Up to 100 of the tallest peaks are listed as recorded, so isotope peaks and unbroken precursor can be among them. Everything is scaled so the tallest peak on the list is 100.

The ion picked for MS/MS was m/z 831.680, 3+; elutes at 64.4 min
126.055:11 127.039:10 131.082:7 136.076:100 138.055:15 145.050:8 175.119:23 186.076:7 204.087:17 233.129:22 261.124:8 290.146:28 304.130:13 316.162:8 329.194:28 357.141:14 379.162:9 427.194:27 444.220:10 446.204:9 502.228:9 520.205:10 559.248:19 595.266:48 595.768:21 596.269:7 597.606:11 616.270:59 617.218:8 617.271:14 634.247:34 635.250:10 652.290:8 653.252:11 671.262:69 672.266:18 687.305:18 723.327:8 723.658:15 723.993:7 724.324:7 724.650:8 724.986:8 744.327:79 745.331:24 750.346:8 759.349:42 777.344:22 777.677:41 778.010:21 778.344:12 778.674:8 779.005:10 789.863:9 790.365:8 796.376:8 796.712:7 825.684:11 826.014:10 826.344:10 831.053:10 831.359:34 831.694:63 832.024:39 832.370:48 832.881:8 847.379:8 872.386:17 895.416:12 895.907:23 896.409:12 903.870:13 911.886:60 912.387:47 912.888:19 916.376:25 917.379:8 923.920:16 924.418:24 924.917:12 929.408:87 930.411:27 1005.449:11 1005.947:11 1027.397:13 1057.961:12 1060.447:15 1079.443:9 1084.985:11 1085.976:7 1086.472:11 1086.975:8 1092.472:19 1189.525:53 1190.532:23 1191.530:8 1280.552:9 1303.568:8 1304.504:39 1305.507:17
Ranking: {"EDPSGGQP(+15.99)GGEYNPYGQGAGGPDDR": "fair"}
Precursor neutral mass: 2492.018 Da
Peak assignments: 136.08 -> immonium Y, 175.12 -> y(1), 233.13 -> internal-PY-CO, 261.12 -> internal-PY, 290.15 -> y(2), 357.14 -> internal-DPSG, 427.19 -> internal-PSGGQ, 446.20 -> internal-PYGQ, 502.23 -> y(4), 520.21 -> internal-P(+15.99)GGEY, 559.25 -> y(5), 595.27 -> y(12)++, 595.77 -> y(12)++ 13C, 596.27 -> y(12)++ 13C2, 616.27 -> y(6), 617.27 -> y(6) 13C, 634.25 -> internal-P(+15.99)GGEYN, 635.25 -> internal-P(+15.99)GGEYN 13C, 652.29 -> y(13)++, 653.25 -> b(7)-H2O, 671.26 -> b(7), 672.27 -> b(7) 13C, 687.31 -> y(7), 744.33 -> y(8), 745.33 -> y(8) 13C, 872.39 -> y(9), 911.89 -> y(18)++, 912.39 -> y(18)++ 13C, 912.89 -> y(18)++ 13C2, 929.41 -> y(10), 930.41 -> y(10) 13C, 1027.40 -> b(11), 1092.47 -> y(11), 1189.53 -> y(12), 1190.53 -> y(12) 13C, 1191.53 -> y(12) 13C2, 1303.57 -> y(13), 1304.50 -> b(13), 1305.51 -> b(13) 13C

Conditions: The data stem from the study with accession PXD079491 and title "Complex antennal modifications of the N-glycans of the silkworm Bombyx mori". The origin of the sample is Bombyx mori. Sample details: extract: HILIC glycopeptide enrichment, trypsin in-solution digest. Proteolytic enzyme: trypsin. The measurements used Q Exactive HF as the mass spectrometer and HCD for fragmentation.